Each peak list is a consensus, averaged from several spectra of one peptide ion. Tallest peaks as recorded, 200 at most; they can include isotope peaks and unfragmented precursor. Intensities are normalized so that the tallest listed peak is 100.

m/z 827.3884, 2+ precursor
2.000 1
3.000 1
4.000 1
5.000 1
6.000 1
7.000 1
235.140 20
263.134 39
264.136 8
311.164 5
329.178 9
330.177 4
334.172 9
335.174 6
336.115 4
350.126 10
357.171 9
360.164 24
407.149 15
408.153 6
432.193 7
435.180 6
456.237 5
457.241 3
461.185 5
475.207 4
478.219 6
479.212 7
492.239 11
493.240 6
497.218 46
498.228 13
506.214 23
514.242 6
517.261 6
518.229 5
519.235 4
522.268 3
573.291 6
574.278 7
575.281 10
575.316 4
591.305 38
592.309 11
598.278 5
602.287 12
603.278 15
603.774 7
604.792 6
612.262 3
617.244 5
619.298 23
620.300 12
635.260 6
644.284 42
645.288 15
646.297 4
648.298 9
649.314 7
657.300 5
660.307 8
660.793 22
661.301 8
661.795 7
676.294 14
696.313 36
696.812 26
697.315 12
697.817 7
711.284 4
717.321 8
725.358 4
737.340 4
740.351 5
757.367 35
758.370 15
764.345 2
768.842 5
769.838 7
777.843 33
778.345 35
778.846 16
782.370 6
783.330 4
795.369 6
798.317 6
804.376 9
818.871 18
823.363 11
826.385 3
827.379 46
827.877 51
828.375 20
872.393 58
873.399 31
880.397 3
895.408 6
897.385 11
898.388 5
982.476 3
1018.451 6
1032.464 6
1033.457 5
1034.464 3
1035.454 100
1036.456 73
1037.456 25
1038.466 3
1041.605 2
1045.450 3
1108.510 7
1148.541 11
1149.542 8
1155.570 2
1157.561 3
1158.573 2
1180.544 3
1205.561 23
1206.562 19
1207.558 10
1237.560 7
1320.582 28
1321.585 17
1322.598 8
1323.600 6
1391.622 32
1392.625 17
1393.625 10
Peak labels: 360.164 [y3+], 497.218 [y4+], 644.284 [y5+], 757.367 [y6+], 872.393 [y7+], 1035.454 [y8+], 518.229 [y8++], 1148.541 [y9+], 1205.561 [y10+], 603.278 [y10++], 1320.582 [y11+], 660.793 [y11++], 1391.622 [y12+], 696.313 [y12++], 777.843 [y13++], 263.134 [b2+], 334.172 [b3+], 506.214 [b5+], 619.298 [b6+], 782.370 [b7+], 897.385 [b8+], 479.212 [y4-H2O+], 768.842 [y13-H2O++], 764.345 [b7-H2O+], 235.140 [a2+], 478.219 [a5+], 591.305 [a6+], 818.871 [parent-NH3++], 827.379 [parent++], 350.126 [int YAD], 357.171 [int ADGI], 407.149 [int YADG], 432.193 [int FHF], 264.136 [b2+ M+1], 408.153 [int YADG M+1], 498.228 [y4+ M+1], 592.309 [a6+ M+1], 603.774 [y10++ M+1], 620.300 [b6+ M+1], 645.288 [y5+ M+1], 646.297 [y5+ M+2], 661.301 [y11++ M+1], 661.795 [y11++ M+2], 696.812 [y12++ M+1], 697.315 [y12++ M+2], 697.817 [y12++ M+3], 758.370 [y6+ M+1], 778.345 [y13++ M+1], 778.846 [y13++ M+2], 827.877 [parent++ M+1], 828.375 [parent++ M+2], 873.399 [y7+ M+1], 898.388 [b8+ M+1], 1036.456 [y8+ M+1], 1037.456 [y8+ M+2], 1038.466 [y8+ M+3], 1149.542 [y9+ M+1], 1206.562 [y10+ M+1], 1207.558 [y10+ M+2], 1321.585 [y11+ M+1], 1322.598 [y11+ M+2], 1323.600 [y11+ M+3], 1392.625 [y12+ M+1], 1393.625 [y12+ M+2]
Hits: {"VYADGIYDLFHFGH": "99%"}
Modifications: none | Theoretical neutral mass: 1652.7623 Da | Order not shown by the fragments: F12-H14

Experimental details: Taxon: Zea mays. Fragmentation technique: CID.